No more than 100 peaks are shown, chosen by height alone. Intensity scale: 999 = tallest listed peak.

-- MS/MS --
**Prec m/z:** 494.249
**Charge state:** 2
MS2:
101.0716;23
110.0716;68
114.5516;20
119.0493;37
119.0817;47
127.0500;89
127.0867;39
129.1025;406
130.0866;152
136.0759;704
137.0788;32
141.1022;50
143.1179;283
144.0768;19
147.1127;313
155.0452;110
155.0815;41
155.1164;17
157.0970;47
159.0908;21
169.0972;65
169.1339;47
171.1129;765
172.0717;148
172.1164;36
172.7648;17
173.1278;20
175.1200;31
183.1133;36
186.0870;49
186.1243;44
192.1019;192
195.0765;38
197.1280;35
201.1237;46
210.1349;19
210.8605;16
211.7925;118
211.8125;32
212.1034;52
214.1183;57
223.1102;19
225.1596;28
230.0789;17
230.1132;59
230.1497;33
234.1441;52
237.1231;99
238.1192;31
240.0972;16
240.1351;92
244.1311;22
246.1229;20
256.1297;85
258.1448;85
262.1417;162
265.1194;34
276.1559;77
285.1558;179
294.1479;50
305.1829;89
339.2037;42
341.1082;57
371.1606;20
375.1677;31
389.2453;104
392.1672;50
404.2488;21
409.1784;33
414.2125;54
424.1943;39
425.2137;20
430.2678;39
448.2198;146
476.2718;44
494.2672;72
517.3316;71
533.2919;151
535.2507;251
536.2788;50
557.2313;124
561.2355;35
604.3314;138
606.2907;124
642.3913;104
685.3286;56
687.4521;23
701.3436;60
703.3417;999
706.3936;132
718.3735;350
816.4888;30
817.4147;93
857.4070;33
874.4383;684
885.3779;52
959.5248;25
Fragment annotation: 147.1127 = y1 +K, 262.1417 = y2 +D, 448.2198 = y3 +W, 535.2507 = y4 +S, 606.2907 = y5 +A, 703.3417 = y6 +P, 171.1129 = b2 +IG, 285.1558 = b3 +N, 129.1025 = y1-H2O, 130.0866 = y1-NH3, 244.1311 = y2-H2O, 685.3286 = y6-H2O, 143.1179 = a2, 238.1192 = internal PAS-H2O, 256.1297 = internal PAS, 159.0908 = W immonium, 172.1164 = b2 M+1
Putative peptide: IGNPASWDK [99%]
Mods: none | Monoisotopic mass: 986.4821 Da | From protein: Threonine synthase (thrC, P04990) | Position in protein: 240-248 | Measured neutral mass: 986.483 Da | Residues the ladder does not order: I1-G2

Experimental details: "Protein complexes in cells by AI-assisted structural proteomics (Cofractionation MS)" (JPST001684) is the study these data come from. This one is from Bacillus subtilis subsp. subtilis str. 168. Experimental condition: strain: 168. For digestion, trypsin was used. Instrument = Q Exactive.